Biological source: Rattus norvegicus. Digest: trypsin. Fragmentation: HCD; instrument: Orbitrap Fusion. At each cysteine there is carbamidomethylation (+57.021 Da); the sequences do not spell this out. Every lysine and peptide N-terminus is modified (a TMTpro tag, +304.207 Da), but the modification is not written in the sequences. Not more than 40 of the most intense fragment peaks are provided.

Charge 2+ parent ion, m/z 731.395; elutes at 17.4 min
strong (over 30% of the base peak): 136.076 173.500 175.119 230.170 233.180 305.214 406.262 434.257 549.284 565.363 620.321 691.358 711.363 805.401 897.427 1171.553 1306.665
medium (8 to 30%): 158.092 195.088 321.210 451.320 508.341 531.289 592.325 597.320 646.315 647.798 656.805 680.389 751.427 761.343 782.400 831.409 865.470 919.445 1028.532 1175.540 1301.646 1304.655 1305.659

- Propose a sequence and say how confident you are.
  EYNADGGK
Reliability: 99%

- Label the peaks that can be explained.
  434.257 (b1), 565.363 (y3), 305.214 (cleaved tag), 136.076 (Y immonium), 897.427 (b5), 711.363 (b3), 406.262 (a1), 451.320 (y1), 680.389 (y4), 751.427 (y5), 597.320 (b2), 782.400 (b4), 865.470 (y6), 508.341 (y2), 1028.532 (y7)

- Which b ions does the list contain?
  b1, b2, b3, b4 and b5.

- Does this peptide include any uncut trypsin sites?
  None were missed.

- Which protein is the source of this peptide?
  Receptor tyrosine-protein kinase erbB-4 (Erbb4, Q62956), residues 874 to 881.